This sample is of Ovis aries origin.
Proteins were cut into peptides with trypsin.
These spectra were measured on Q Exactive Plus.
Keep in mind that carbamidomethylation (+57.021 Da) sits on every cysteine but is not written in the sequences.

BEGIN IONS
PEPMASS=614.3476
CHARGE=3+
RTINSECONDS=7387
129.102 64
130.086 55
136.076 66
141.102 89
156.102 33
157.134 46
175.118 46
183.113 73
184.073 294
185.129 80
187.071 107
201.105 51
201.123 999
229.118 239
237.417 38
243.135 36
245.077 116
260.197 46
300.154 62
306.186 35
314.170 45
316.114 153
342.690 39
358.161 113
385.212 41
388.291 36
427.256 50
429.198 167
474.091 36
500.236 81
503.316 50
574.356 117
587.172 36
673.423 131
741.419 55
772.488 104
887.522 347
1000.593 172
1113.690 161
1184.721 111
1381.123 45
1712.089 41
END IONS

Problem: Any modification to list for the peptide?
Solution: The answer is no.

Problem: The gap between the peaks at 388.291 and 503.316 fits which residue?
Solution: The residue matching the gap of 115.025 is aspartate (D), residue mass 115.027.

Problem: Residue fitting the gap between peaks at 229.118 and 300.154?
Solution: Peak-to-peak difference 71.036; matches alanine (A), residue mass 71.037.

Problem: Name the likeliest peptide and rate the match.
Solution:
1) DLADELALIDVVADKLK | secure, 99%

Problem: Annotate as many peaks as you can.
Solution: 129.102 y(1)-18; 130.086 y(1)-17; 157.134 int(LA-28); 185.129 int(LA); 187.071 int(AD); 201.123 a(2); 229.118 b(2); 243.135 int(EL); 245.077 int(DE); 260.197 y(2); 300.154 b(3); 314.170 int(ELA); 316.114 int(ADE); 358.161 int(DEL); 388.291 y(3); 427.256 int(ELAL); 429.198 int(LADE); 503.316 y(4); 574.356 y(5); 673.423 y(6); 772.488 y(7); 887.522 y(8); 1000.593 y(9); 1113.690 y(10); 1184.721 y(11)

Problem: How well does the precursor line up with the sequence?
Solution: m/z calculated: 614.3471. Resulting error: +0.9 ppm.

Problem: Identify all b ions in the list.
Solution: b2 and b3.

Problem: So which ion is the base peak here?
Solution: The identity of the m/z 201.123 peak is a(2): the first 2 residues (DL), charge 1+, minus CO.

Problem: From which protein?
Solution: L-lactate dehydrogenase (JEQ12_010969, A0A836CSW4), residues 324 to 340 (not unique: other genes encoding it, 1).